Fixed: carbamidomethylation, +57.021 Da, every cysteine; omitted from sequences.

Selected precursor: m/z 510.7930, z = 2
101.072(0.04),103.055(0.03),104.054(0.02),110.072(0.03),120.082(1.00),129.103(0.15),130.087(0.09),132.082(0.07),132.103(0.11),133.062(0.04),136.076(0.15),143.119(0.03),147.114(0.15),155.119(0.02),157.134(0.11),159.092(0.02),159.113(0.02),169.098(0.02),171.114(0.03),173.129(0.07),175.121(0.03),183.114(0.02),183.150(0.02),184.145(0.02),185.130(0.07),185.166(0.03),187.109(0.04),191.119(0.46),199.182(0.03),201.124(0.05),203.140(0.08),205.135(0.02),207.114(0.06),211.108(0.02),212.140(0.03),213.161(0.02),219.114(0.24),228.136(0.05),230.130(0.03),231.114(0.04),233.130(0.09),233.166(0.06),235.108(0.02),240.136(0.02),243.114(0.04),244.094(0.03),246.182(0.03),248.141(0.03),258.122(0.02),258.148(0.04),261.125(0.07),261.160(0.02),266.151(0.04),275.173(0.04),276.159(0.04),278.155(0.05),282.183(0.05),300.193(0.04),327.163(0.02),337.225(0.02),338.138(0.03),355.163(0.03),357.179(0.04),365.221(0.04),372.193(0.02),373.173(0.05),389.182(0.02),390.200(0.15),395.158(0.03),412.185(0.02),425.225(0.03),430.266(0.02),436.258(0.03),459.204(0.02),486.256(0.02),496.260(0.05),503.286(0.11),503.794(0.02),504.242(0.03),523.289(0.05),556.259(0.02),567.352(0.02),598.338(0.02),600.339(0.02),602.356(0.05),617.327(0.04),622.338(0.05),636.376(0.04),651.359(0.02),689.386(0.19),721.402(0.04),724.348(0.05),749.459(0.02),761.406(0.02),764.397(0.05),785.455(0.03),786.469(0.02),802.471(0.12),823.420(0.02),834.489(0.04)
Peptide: AFLSVLNEK - confident
Formula: C47H77N11O14
Theoretical neutral mass: 1019.5651 Da
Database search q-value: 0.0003
Protein's organism: Candida albicans
Order taken from the database: A1-F2
Labelled peaks: 120.082 = Imm-F, 129.103 = y1-H2O+, 130.087 = y1-NH3+, 147.114 = y1+, 159.113 = internal SV-CO, 169.098 = internal SV-H2O, 173.129 = internal LS-CO, 183.114 = internal LS-H2O, 185.166 = internal VL-CO, 187.109 = internal SV, 191.119 = a2+, 201.124 = internal LS, 213.161 = internal VL, 219.114 = b2+, 228.136 = internal LN, 233.166 = internal FL-CO, 244.094 = internal NE, 258.148 = y2-H2O+, 261.160 = internal FL, 276.159 = y2+, 282.183 = internal LSV-H2O, 300.193 = internal LSV, 357.179 = internal LNE, 372.193 = y3-H2O+, 373.173 = y3-NH3+, 390.200 = y3+, 486.256 = y4-NH3+, 503.286 = y4+, 602.356 = y5+, 689.386 = y6+, 802.471 = y7+

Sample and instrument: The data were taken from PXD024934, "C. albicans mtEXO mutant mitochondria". Taxon: Candida albicans. The sample: material: isolated mitochondria; extract: FASP trypsin digest. The digestion used trypsin. Note that the data were acquired on LTQ Orbitrap Elite with HCD fragmentation.